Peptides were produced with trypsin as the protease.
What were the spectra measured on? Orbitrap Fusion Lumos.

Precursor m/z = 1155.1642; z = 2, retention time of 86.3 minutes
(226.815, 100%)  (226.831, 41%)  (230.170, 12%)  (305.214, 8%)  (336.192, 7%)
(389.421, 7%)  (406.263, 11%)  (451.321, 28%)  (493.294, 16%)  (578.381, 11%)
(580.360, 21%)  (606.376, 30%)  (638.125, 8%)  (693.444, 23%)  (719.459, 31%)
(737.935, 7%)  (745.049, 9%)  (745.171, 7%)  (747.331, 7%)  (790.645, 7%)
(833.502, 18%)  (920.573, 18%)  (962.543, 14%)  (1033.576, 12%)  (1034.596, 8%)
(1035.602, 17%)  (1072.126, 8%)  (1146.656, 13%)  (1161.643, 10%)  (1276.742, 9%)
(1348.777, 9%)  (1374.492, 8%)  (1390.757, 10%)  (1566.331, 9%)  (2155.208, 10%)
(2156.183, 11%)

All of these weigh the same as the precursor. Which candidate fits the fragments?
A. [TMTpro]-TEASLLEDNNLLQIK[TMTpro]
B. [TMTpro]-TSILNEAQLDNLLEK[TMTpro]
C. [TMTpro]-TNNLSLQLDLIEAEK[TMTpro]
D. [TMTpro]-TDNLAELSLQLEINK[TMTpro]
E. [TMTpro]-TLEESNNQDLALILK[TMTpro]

Answer: B
Count of matched b and y ions: 2 for A, 14 for B, 3 for C, 3 for D and 2 for E.

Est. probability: 99%
Ion assignments:
y1: 451.321
y2: 580.360
y3: 693.444
y5: 920.573
y6: 1035.602
y8: 1276.742
b1: 406.263
b2: 493.294
b3: 606.376
b4: 719.459
b5: 833.502
b6: 962.543
b7: 1033.576
b8: 1161.643
a3: 578.381
parent-NH3++: 1146.656
cleaved tag: 305.214